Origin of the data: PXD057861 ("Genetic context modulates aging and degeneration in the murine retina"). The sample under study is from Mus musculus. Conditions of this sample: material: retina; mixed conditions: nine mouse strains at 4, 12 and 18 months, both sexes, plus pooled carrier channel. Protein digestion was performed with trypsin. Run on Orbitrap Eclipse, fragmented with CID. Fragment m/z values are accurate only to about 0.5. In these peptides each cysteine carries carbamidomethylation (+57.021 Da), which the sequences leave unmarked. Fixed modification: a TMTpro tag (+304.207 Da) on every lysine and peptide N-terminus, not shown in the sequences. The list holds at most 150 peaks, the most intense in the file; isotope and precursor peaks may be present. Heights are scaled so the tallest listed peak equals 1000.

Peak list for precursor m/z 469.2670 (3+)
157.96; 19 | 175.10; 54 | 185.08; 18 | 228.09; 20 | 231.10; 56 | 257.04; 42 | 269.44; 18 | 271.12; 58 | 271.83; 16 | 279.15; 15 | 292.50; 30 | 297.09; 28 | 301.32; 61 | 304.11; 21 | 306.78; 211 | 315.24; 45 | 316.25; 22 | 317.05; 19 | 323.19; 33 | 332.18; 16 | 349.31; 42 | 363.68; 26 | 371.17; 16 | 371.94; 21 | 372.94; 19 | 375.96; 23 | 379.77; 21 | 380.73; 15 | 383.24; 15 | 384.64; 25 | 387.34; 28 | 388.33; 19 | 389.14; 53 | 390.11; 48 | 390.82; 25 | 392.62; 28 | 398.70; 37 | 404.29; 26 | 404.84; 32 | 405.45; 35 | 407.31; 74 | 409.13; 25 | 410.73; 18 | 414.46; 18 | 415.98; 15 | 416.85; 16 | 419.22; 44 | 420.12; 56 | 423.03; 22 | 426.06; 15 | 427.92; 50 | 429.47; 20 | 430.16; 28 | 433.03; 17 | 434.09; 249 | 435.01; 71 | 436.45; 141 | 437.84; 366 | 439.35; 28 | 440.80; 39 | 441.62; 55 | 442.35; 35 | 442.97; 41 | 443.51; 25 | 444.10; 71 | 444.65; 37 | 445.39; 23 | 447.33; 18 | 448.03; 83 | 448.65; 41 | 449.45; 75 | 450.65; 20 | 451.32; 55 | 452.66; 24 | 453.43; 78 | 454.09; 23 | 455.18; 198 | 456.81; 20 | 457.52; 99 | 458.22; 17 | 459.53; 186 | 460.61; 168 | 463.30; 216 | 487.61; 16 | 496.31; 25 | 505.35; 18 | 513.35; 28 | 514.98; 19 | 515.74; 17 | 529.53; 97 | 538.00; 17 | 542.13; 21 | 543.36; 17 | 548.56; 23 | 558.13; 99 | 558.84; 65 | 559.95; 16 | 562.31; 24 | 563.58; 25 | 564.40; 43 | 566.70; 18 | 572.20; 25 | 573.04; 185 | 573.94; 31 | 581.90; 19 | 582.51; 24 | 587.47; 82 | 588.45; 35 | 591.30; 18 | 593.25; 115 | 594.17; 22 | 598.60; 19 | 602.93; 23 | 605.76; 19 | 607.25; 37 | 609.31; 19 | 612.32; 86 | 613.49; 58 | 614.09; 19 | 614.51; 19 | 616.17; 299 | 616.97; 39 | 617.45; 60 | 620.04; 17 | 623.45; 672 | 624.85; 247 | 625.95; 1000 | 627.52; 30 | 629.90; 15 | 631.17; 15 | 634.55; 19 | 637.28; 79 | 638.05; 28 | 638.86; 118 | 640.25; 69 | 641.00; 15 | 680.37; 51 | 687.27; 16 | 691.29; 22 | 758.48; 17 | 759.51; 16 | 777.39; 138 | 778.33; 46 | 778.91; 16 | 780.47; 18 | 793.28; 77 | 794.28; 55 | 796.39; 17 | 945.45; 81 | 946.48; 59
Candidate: RPAPSPFSSR
P(correct): 0.99
Modified residues: only the fixed ones | Theoretical neutral mass: 1404.7798 Da | Explained intensity: 17% | Taxon: Mus musculus | Observed mass: 1404.779 Da
Ion assignments: y4 at 496.31; y5 at 593.25; y6 at 680.37; y7 at 777.39; y9 at 945.45; b2 at 558.13; b7^2 at 529.53; b8^2 at 573.04; b9^2 at 616.17; b3-NH3 at 612.32; p-H2O^3 at 463.30; y5 isotope at 594.17; y7 isotope at 778.33; y9 isotope at 946.48